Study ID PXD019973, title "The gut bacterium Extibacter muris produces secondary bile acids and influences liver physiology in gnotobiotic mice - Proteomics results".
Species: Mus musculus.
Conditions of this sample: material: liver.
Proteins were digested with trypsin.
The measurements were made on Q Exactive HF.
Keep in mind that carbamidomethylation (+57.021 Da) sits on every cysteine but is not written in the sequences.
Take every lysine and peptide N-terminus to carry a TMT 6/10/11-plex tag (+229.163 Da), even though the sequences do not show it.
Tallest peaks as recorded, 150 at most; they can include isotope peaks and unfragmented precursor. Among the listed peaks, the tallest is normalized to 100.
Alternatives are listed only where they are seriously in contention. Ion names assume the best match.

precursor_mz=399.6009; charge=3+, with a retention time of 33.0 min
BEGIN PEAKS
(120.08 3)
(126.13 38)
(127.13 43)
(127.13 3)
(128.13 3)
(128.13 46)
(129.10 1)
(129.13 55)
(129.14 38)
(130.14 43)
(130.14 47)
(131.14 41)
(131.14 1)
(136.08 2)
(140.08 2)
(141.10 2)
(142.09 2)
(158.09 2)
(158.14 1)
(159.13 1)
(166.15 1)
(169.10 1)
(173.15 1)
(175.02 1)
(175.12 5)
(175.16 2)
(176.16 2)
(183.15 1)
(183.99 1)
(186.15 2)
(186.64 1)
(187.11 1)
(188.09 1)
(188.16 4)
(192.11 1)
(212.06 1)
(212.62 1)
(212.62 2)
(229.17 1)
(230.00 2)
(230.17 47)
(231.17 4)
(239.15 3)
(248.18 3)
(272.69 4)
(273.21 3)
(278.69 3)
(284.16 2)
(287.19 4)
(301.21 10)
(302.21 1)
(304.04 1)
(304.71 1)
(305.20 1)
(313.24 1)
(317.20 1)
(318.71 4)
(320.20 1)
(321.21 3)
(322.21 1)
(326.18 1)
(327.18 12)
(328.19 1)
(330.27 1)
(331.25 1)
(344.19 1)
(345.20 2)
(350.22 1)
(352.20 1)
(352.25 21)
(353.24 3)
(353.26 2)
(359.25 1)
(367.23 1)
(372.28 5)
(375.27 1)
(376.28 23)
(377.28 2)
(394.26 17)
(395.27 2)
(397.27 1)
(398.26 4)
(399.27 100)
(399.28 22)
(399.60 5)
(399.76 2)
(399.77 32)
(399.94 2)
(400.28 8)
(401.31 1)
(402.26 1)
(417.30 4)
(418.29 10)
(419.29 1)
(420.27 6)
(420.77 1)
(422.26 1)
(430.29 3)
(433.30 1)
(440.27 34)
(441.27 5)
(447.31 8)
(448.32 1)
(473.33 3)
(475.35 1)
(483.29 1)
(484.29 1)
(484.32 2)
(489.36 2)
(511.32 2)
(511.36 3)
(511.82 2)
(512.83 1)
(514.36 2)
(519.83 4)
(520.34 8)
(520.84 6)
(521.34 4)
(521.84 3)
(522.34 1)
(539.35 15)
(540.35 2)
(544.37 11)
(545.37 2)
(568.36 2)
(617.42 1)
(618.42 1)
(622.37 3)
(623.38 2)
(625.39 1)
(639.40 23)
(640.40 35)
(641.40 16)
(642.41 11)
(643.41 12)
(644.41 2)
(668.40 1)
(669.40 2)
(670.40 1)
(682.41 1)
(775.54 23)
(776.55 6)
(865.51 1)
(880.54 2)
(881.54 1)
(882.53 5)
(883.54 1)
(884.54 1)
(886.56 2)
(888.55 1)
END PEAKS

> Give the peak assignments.
y1+ (376.28) | y2+ (447.31) | y3+ (544.37) | y3++ (272.69) | y4++ (321.21) | b1+ (301.21) | b3++ (278.69) | y1-NH3+ (359.25) | y2-NH3+ (430.29) | b3-NH3+ (539.35) | b4-NH3++ (318.71) | b5-NH3++ (367.23) | b6-H2O++ (402.26) | a1+ (273.21) | a2+ (372.28) | parent+++ (399.60) | intact tag (230.17) | reporter ion (126.13) | reporter ion (127.13) | reporter ion (127.13) | reporter ion (128.13) | reporter ion (128.13) | reporter ion (129.13) | reporter ion (129.14) | reporter ion (130.14) | reporter ion (130.14) | reporter ion (131.14) | reporter ion (131.14) | intact tag M+1 (231.17) | b1+ M+1 (302.21) | y1+ M+1 (377.28) | parent+++ M+1 (399.94) | y2+ M+1 (448.32) | b3-NH3+ M+1 (540.35) | y3+ M+1 (545.37)

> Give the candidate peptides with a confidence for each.
AVRPPAK
Reliability: 0.90